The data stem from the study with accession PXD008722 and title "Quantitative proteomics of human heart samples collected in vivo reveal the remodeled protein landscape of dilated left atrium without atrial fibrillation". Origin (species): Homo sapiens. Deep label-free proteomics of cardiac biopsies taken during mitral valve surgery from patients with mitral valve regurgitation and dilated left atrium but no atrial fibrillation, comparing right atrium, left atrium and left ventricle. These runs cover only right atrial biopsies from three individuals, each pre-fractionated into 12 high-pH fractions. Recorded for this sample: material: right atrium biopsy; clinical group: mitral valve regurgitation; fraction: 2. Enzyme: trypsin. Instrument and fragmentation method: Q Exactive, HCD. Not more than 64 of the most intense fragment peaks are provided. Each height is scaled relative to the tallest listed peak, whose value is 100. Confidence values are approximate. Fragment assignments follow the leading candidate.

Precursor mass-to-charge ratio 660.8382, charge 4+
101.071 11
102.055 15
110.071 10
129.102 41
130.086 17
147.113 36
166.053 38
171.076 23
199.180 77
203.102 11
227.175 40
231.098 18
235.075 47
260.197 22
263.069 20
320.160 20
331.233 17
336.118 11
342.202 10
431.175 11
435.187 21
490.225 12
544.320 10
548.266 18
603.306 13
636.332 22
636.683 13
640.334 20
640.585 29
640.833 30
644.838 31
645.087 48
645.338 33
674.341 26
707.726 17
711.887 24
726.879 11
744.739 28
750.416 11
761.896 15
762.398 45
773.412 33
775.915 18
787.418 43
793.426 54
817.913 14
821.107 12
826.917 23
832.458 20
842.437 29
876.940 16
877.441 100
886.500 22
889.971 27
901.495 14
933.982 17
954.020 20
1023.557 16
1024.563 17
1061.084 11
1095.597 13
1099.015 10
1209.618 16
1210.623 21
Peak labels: 147.113: y1, 260.197: y2, 331.233: y3, 901.495: y8, 711.887: y12++, 775.915: y13++, 832.458: y14++, 889.971: y15++, 954.020: y16++, 1061.084: y18++, 707.726: y18+++, 750.416: y19+++, 793.426: y20+++, 842.437: y21+++, 263.069: b2, 1099.015: b18++, 129.102: y1-H2O, 130.086: y1-NH3, 235.075: a2, 644.838: parent-CH4SO++++, 101.071: immonium Q, 102.055: immonium E, 110.071: immonium H, 645.087: parent-CH4SO++++ isotope, 645.338: parent-CH4SO++++ 2nd isotope
Top hit: N[+0.9840]M[+15.9949]EQTIKDLQHRLDEAEQIALK
Match confidence: fairly confident, 95%
Formula: C111H186N32O40S
Theoretical neutral mass: 2639.3225 Da
Explained intensity: 39%
Measured neutral mass: 2639.324 Da
Order not fixed by the main ion series: T5-I6, H11-D14, E15-Q18